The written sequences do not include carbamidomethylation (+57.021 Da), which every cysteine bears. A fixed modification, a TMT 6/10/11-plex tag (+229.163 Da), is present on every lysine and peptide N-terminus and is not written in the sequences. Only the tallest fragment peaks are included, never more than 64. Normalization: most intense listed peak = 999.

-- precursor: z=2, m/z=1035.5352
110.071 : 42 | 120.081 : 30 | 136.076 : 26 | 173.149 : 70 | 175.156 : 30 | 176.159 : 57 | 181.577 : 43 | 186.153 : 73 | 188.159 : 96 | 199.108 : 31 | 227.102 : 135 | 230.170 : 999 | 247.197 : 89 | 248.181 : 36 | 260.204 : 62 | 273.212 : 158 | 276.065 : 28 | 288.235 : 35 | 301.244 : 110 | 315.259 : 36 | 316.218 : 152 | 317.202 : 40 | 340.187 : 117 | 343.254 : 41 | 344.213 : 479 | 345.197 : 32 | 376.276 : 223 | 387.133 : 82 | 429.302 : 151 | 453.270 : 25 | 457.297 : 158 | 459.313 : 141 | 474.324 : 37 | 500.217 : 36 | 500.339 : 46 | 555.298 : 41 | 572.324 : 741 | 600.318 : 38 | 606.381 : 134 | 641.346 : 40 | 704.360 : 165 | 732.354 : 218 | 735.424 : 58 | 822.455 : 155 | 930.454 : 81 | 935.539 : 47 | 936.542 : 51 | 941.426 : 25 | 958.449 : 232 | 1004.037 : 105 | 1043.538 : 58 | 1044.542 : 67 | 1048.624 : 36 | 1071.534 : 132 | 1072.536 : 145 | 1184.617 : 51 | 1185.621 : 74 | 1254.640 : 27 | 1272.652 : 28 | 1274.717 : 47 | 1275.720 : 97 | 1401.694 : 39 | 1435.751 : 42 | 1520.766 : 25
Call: NLDCPELISEFM(ox)K
How sure: confident
PTMs: oxidation on M12
Share of listed intensity explained: 74%
Cleavages seen: 8 of 12
Protein: Chromobox protein homolog 5 (Cbx5, Q61686)
Protein positions: 56-68
Residues the ladder does not order: P5-E6, S9-M12
Fragment assignments:
ion	m/z
immonium F	120.08
intact tag	230.17
a1	316.22
internal PEL	340.19
b1	344.21
y1	376.28
internal CPE	387.13
a2	429.30
internal PELI	453.27
b2	457.30
y2-64	459.31
internal CPEL	500.22
b3-17	555.30
b3	572.32
y3-64	606.38
a4	704.36
b4	732.35
y4-64	735.42
y5-64	822.46
a6	930.45
y6-64	935.54
y6-64 13C	936.54
b6-17	941.43
b6	958.45
a7	1043.54
a7 13C	1044.54
y7-64	1048.62
b7	1071.53
b7 13C	1072.54
b8	1184.62
b8 13C	1185.62
y9-64	1274.72

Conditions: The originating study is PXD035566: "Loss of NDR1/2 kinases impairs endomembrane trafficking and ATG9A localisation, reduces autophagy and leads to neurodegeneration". Sample: Mus musculus. The sample: strain: C57BL/6J background; material: hippocampus; time: postnatal day 20; extract: total proteome (phospho-enrichment flow-through), high-pH reversed-phase fraction; tmt mix: 5 control and 5 Ndr1/2 double knockout hippocampi; fraction: high-pH fraction 4. Protease used: trypsin. The mass spectrometer used was Orbitrap Eclipse, with HCD as the fragmentation method.